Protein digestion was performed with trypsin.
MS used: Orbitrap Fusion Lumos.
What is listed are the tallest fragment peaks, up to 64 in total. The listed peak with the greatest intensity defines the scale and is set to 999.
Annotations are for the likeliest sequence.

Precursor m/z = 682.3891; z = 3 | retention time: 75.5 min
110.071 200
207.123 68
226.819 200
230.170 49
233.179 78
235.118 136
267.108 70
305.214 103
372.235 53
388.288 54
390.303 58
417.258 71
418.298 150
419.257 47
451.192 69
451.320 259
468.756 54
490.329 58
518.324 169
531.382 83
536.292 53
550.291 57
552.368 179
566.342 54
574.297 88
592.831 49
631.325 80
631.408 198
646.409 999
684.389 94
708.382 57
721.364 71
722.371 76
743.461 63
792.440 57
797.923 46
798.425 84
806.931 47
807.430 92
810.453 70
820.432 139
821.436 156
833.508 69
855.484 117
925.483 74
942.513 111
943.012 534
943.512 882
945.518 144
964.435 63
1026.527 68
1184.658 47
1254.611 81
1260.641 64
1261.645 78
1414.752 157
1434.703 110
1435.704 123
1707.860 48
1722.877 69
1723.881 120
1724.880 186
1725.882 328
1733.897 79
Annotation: 451.320 -> y_1, 566.342 -> y_2, 833.508 -> y_5, 417.258 -> y_5++, 1414.752 -> y_10, 419.257 -> b_2, 518.324 -> b_3, 631.408 -> b_4, 490.329 -> a_3, 305.214 -> cleaved tag
Candidates:
* [+304.2071]-GGVIPGEYIPAVDK[+304.2071] and a sodium ion in place of a proton (+21.982 Da), position not fixed by the fragments (uncertain, 40%)
* another sequence or form (uncertain, 60%)